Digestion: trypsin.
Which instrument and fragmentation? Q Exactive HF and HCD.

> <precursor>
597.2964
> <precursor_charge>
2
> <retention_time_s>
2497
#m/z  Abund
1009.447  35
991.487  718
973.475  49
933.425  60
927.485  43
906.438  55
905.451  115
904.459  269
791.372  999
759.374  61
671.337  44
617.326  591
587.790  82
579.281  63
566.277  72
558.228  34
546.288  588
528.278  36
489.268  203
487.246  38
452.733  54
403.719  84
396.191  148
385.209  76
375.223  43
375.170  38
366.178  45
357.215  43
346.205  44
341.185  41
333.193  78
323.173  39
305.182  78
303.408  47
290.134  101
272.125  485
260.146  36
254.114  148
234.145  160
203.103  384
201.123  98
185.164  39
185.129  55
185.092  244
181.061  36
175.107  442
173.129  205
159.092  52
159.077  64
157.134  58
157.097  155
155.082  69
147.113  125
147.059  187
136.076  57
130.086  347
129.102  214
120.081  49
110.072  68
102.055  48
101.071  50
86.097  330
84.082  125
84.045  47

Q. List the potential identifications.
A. {"TTSLC[+71.0371]AGPSASK": "90%"}

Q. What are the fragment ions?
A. {"84.082": "immonium K-NH3", "86.097": "immonium L/I", "129.102": "y1-H2O", "130.086": "y1-NH3", "147.113": "y1", "155.082": "int(GP)", "159.077": "int(SA)", "173.129": "int(SL-CO)", "175.107": "a2", "185.092": "b2-H2O", "201.123": "int(SL)", "203.103": "b2", "234.145": "y2", "272.125": "b3-H2O", "290.134": "b3", "305.182": "y3", "375.170": "int(SLC[+71.0371])", "385.209": "b4-H2O", "396.191": "y8²⁺", "452.733": "y9²⁺", "487.246": "y10-H2O²⁺", "489.268": "y5", "528.278": "y6-H2O", "546.288": "y6", "617.326": "y7", "791.372": "y8", "904.459": "y9", "973.475": "y10-H2O", "991.487": "y10"}